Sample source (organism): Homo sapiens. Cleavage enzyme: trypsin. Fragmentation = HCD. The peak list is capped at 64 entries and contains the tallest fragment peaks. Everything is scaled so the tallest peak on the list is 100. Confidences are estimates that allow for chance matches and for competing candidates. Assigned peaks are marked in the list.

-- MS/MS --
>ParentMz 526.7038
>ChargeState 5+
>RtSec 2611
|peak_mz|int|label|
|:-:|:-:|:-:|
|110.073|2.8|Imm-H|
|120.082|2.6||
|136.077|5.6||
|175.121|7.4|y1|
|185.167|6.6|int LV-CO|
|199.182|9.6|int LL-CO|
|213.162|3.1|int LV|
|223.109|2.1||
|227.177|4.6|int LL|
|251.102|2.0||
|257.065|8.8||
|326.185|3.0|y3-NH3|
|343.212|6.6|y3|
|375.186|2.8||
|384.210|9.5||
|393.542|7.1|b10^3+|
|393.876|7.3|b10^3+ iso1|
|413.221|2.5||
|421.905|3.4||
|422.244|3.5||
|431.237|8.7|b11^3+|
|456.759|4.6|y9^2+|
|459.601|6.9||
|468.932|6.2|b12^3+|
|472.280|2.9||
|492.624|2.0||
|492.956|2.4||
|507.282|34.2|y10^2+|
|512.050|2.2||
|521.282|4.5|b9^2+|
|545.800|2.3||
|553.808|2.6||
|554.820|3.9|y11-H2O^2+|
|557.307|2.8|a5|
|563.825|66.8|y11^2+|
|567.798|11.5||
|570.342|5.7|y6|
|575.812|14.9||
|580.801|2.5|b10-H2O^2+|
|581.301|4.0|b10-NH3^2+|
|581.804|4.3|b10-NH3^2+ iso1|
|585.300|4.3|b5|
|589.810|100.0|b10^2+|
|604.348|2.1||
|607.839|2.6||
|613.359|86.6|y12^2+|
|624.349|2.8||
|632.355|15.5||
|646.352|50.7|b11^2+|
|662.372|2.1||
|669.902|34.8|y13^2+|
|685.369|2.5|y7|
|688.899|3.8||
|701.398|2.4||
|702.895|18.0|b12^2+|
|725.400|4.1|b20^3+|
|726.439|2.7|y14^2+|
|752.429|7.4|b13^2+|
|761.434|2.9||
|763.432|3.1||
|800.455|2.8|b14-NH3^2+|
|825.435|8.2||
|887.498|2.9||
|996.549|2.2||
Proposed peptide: ALDREQRATHLLVLTARDGGLPAR, probability 99%
Modified residues: none | Monoisotopic mass: 2628.4572 Da | Mass error: +9.6 ppm | Cleavages seen: 13 of 23 | Protein's organism: Homo sapiens | Observed mass: 2628.483 Da | Order taken from the database: A1-E5, Q6-T9, A16-R17, P22-A23